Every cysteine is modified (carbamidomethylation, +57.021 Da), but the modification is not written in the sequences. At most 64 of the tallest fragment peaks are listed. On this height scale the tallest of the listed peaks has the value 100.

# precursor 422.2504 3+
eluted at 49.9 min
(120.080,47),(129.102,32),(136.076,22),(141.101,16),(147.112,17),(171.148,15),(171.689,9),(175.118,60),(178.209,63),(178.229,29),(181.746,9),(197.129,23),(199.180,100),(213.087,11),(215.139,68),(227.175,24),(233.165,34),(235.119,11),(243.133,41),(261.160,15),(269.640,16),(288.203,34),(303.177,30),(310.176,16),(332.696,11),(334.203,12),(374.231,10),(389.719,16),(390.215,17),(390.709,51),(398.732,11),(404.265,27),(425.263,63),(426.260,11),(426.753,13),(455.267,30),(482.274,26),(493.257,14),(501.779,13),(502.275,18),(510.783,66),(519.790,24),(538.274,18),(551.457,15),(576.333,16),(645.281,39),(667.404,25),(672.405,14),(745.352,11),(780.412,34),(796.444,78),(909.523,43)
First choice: LLELEK(+114.04)HIR, 99%
Molecular formula: C56H97N17O16; Theoretical neutral mass: 1263.7299 Da; Error: -0.4 ppm; Bond coverage: 8 of 8; From protein: 3-keto-steroid reductase/17-beta-hydroxysteroid dehydrogenase 7 (HSD17B7, P56937); Residues: 316-324; Neutral mass: 1263.729 Da
Explained peaks:
(120.080,47) "n/a",(129.102,32) "n/a",(136.076,22) "n/a",(141.101,16) "n/a",(147.112,17) "n/a",(171.148,15) "n/a",(171.689,9) "n/a",(175.118,60) "y(1)",(178.209,63) "n/a",(178.229,29) "n/a",(181.746,9) "n/a",(197.129,23) "n/a",(199.180,100) "a(2)",(213.087,11) "n/a",(215.139,68) "internal-LE-CO",(227.175,24) "b(2)",(233.165,34) "n/a",(235.119,11) "n/a",(243.133,41) "internal-LE",(261.160,15) "n/a",(269.640,16) "n/a",(288.203,34) "y(2)",(303.177,30) "n/a",(310.176,16) "n/a",(332.696,11) "n/a",(334.203,12) "y(4)++",(374.231,10) "n/a",(389.719,16) "y(5)-H2O++",(390.215,17) "y(5)-NH3++",(390.709,51) "n/a",(398.732,11) "y(5)++",(404.265,27) "n/a",(425.263,63) "y(3)",(426.260,11) "n/a",(426.753,13) "n/a",(455.267,30) "y(6)++",(482.274,26) "n/a",(493.257,14) "n/a",(501.779,13) "n/a",(502.275,18) "n/a",(510.783,66) "y(7)-H2O++",(519.790,24) "y(7)++",(538.274,18) "n/a",(551.457,15) "n/a",(576.333,16) "y(8)++",(645.281,39) "n/a",(667.404,25) "y(4)",(672.405,14) "n/a",(745.352,11) "n/a",(780.412,34) "n/a",(796.444,78) "y(5)",(909.523,43) "y(6)"

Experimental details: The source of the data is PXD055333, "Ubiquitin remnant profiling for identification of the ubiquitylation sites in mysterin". Derived from Homo sapiens. Proteolysis was carried out with trypsin. Instrument: Orbitrap Fusion Lumos; fragmentation: HCD.